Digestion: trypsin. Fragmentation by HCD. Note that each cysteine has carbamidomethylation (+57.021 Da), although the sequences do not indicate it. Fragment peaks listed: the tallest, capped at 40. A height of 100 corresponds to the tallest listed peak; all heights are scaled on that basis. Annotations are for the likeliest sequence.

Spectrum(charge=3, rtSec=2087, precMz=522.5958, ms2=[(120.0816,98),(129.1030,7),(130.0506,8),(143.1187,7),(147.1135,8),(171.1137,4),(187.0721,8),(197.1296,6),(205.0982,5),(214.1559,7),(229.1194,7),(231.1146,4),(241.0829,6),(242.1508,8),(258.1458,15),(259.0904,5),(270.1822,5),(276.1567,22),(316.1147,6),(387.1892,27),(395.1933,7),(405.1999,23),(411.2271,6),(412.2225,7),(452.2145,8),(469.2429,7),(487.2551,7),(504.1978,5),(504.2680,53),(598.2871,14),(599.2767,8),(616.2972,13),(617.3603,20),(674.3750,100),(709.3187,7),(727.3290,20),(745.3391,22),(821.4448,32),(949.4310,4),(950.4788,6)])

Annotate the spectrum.
120.0816 = F immonium; 129.1030 = y1-H2O; 143.1187 = int. GL-CO; 147.1135 = y1; 171.1137 = int. GL; 187.0721 = int. GE; 205.0982 = int. FG; 214.1559 = a2; 229.1194 = int. VE; 242.1508 = b2; 258.1458 = y2-H2O; 270.1822 = int. GLV; 276.1567 = y2; 316.1147 = int. GEE; 387.1892 = y3-H2O; 405.1999 = y3; 411.2271 = y7++; 412.2225 = b4-H2O; 469.2429 = b5-H2O; 487.2551 = b5; 504.2680 = y4; 598.2871 = b6-H2O; 616.2972 = b6; 674.3750 = y6; 727.3290 = b7-H2O; 745.3391 = b7; 821.4448 = y7; 949.4310 = b9; 950.4788 = y8

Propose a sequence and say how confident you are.
QLSTGEEFGLVEEK (99%)

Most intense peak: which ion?
The peak at m/z 674.3750 is the ion y6, which here means the last 6 residues (GLVEEK), charge 1+.

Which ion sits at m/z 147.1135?
The signal at m/z 147.1135 corresponds to y1, namely the last residue (K), charge 1+.